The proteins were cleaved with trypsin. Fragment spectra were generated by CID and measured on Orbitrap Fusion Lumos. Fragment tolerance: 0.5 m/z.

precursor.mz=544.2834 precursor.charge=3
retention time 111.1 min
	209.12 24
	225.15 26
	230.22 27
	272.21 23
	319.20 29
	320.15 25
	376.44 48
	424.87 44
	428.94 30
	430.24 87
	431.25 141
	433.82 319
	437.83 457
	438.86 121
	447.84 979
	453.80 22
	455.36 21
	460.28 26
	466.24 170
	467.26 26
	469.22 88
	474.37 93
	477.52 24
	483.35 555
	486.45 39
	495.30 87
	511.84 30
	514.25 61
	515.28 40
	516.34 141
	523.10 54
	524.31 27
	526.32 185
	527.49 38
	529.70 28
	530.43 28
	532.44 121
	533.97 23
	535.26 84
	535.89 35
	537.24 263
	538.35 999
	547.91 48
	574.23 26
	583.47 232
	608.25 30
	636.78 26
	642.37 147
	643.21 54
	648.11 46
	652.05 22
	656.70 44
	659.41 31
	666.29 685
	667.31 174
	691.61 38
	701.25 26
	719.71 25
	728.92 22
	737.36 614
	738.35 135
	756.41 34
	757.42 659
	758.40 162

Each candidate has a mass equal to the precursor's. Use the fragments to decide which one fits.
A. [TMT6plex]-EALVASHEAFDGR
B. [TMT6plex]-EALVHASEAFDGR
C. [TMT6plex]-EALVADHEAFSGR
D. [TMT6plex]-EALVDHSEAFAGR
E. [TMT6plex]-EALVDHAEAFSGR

Best fit: E

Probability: 0.99
Peaks accounted for:
  319.20 y(3)
  466.24 y(4)
  537.24 y(5)
  666.29 y(6)
  737.36 y(7)
  437.83 y(8)^2+
  495.30 y(9)^2+
  636.78 y(12)^2+
  430.24 b(2)
  642.37 b(4)
  757.42 b(5)
  447.84 b(6)^2+
  483.35 b(7)^2+
  583.47 b(9)^2+
  728.92 b(12)^2+
  474.37 b(7)-H2O^2+
  538.35 parent-H2O^3+
  467.26 y(4) 13C
  643.21 b(4) 13C
  667.31 y(6) 13C
  738.35 y(7) 13C
  758.40 b(5) 13C